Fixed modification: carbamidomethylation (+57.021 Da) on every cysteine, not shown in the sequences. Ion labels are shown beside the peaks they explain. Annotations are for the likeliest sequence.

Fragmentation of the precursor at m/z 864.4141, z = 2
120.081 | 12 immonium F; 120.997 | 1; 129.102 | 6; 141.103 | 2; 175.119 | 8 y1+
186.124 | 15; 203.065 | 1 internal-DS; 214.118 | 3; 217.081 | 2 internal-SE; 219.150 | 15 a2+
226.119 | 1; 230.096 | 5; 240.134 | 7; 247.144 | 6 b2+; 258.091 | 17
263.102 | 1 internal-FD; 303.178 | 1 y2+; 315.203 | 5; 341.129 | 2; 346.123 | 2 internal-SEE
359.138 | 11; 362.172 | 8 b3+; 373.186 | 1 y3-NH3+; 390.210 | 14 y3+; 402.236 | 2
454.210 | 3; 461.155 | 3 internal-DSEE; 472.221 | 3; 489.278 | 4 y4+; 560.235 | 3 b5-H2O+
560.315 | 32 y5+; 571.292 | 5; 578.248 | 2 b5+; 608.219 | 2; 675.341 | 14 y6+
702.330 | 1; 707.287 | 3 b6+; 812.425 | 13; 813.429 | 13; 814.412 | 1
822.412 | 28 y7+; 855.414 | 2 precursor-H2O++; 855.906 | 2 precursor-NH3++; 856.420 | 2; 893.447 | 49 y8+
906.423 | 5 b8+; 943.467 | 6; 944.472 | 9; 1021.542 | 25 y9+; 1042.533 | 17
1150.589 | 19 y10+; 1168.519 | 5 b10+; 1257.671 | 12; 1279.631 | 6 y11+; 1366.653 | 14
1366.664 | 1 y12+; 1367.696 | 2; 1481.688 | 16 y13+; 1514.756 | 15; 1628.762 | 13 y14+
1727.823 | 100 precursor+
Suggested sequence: VFDSEEKAFDAVSQR [0.99]
Precursor mass error: -1.5 ppm
Explained intensity: 68%
Bonds covered: 14 of 14
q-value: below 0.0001
Source protein: Dihydroxy-acid dehydratase (ilvD, A0A060HN71)
Location: 409-423
Protein's organism: Nitrososphaera viennensis
Neutral mass: 1726.814 Da
Order not fixed by the main ion series: none

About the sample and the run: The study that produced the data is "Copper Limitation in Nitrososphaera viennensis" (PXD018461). The sample material stems from Nitrososphaera viennensis EN76. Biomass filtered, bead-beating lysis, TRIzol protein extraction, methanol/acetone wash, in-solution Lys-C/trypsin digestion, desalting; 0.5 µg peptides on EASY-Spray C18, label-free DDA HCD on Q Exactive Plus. Conditions of this sample: strain: EN76; material: cells; treatment: copper limitation (TETA chelator); time: 13 days; extract: TRIzol protein extract. Enzyme used for proteolysis: trypsin. Tandem mass spectra were obtained on Q Exactive Plus. Multiply charged fragments may be listed at their singly charged m/z, since the data were charge-deconvoluted.